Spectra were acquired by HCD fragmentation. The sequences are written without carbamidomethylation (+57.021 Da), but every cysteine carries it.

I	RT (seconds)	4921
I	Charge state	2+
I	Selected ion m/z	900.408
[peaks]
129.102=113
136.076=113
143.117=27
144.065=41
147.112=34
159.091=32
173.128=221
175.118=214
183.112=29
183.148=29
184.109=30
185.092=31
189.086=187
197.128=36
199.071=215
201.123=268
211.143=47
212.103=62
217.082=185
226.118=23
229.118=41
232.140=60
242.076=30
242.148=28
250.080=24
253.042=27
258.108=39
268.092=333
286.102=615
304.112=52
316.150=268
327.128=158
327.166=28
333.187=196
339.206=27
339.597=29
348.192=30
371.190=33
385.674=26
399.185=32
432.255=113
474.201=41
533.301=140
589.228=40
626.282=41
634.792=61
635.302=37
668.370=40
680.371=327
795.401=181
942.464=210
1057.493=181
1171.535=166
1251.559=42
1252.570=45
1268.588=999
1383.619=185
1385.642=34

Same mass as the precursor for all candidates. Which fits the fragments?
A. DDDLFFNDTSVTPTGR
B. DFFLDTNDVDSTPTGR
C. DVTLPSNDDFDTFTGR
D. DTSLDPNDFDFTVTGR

Answer: D
The counts of b and y ions that match are 3 for A, 3 for B, 4 for C and 15 for D.

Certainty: 0.99
Ions assigned:
ion	m/z
int(SL-CO)	173.128
y1	175.118
int(SL-H2O)	183.112
int(PN-CO)	184.109
a2	189.086
b2-H2O	199.071
int(SL)	201.123
int(PN)	212.103
b2	217.082
int(LD)	229.118
y2	232.140
b3-H2O	286.102
b3	304.112
int(SLD)	316.150
int(DPN)	327.128
y3	333.187
int(FTV)	348.192
b4-H2O	399.185
y4	432.255
int(PNDF)	474.201
y5	533.301
int(PNDFD)	589.228
y11-NH3^2	626.282
y11^2	634.792
y6	680.371
y7	795.401
y8	942.464
y9	1057.493
y10	1171.535
y11-NH3	1251.559
y11-NH3 iso1	1252.570
y11	1268.588
y12	1383.619